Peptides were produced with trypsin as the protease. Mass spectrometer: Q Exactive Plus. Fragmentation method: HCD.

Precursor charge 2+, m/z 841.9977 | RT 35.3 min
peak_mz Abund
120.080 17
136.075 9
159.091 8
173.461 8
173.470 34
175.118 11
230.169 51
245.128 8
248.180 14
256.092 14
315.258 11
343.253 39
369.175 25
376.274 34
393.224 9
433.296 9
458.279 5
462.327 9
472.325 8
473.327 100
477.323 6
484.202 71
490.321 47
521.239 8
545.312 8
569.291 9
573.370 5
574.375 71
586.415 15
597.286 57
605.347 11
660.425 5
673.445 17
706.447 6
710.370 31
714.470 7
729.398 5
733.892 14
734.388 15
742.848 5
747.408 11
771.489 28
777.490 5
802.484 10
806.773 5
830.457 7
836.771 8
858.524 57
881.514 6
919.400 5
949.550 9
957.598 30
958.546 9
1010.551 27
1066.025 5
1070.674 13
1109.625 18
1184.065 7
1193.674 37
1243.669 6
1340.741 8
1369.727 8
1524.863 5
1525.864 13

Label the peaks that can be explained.
120.080 [F immonium] | 230.169 [tag ion] | 315.258 [a1] | 343.253 [b1] | 376.274 [y1] | 462.327 [a2] | 477.323 [y2] | 490.321 [b2] | 521.239 [internal PFFE] | 574.375 [y3] | 673.445 [y4] | 802.484 [y5] | 881.514 [b5] | 949.550 [y6] | 1010.551 [b6] | 1109.625 [b7] | 1193.674 [y8] | 1340.741 [y9]

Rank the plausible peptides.
(tmt)-LFPFFEVPTK(tmt) [very high]